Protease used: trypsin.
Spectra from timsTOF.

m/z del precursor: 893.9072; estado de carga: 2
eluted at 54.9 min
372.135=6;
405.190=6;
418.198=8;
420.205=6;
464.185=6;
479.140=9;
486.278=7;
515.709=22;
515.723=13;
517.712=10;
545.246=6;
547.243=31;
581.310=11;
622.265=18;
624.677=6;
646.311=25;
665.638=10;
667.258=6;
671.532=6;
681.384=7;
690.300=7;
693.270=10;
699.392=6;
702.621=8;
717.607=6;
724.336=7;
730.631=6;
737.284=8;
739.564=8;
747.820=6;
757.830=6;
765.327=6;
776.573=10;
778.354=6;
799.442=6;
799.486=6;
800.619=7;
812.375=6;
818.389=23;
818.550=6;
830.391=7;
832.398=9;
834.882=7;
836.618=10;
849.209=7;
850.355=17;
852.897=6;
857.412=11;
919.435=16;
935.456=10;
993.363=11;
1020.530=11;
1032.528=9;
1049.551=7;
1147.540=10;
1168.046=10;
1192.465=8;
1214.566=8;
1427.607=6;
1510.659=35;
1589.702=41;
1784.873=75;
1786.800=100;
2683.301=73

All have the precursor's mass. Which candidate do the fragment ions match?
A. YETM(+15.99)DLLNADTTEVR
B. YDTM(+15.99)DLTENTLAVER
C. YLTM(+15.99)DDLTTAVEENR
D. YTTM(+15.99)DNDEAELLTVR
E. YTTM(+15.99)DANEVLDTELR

C fits best.

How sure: 0.99
Peak labels: parent = 1786.800, y13 = 1510.659, y4 = 547.243, y5 = 646.311, y7 = 818.389, b7-18 = 850.355, y8 = 919.435, y10 = 1147.540, y9 = 1032.528, TM(+15.99)DD internal = 479.140, y3 = 418.198, b6-18 = 737.284, y14^2 = 812.375